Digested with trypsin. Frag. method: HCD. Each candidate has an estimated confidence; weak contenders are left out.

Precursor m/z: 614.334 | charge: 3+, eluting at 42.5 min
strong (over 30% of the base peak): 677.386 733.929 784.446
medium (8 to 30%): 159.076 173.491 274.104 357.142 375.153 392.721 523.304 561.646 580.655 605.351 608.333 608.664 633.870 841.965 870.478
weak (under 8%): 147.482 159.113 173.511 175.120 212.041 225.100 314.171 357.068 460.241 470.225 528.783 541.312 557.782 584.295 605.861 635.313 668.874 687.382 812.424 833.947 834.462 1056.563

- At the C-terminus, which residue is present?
  R, that is, arginine.

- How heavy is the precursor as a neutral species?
  1839.980 Da, calculated as (m/z − 1.00728) × 3.

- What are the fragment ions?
  175.12 y1 +R
812.42 y7
541.31 y9++ +IR
633.87 y11++ +GK
677.39 y12++ +S
733.93 y13++ +I
784.45 y14++ +T
523.30 y14+++
841.97 y15++ +D
561.65 y15+++
870.48 y16++ +G
580.66 y16+++
159.08 b2 +TG
274.10 b3 +D
375.15 b4 +T
833.95 b16++
668.87 y12-NH3++
357.14 b4-H2O
470.23 b5-H2O
608.33 precursor-H2O+++
608.66 precursor-NH3+++

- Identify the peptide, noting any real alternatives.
  * TGDTISGKIRPPKEGER - almost certain